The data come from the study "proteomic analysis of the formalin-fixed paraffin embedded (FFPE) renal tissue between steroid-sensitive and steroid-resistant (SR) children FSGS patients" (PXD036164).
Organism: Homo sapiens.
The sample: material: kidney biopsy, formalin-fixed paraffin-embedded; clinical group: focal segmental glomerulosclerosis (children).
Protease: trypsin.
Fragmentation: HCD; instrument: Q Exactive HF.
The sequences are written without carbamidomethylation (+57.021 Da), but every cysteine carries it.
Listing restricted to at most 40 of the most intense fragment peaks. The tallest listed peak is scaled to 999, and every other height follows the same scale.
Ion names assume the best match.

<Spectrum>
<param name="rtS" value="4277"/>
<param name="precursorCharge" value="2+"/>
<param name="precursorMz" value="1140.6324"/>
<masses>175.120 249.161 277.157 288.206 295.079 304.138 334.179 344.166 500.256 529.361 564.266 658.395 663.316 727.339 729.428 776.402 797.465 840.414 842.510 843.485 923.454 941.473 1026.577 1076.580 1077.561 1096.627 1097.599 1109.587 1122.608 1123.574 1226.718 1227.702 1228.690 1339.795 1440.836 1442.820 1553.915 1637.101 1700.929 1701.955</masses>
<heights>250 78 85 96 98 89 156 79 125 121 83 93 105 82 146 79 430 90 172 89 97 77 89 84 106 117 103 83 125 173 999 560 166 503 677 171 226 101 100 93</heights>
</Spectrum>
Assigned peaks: 1226.72 (y11) | 1440.84 (y13) | 1339.80 (y12) | 175.12 (y1) | 1553.92 (y14) | 1123.57 (b10-H2O) | 842.51 (y7) | 334.18 (b3) | 729.43 (y6) | 663.32 (b6-CH4SO) | 1700.93 (y15) | 295.08 (int. M[Oxidation]M[Oxidation]) | 923.45 (b8-H2O) | 288.21 (y2) | 658.40 (y5) | 840.41 (b7) | 277.16 (b2) | 776.40 (b7-CH4SO) | 249.16 (a2)
Ranked matches:
  YIGVM[Oxidation]M[Oxidation]LTLSPSILAELQLR | 0.99
Modified residues: oxidation on M5 and oxidation on M6 | Molecular formula: C102H174N24O30S2 | Matched intensity: 59% | Bonds covered: 12 of 19 | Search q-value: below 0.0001 | Observed mass: 2279.250 Da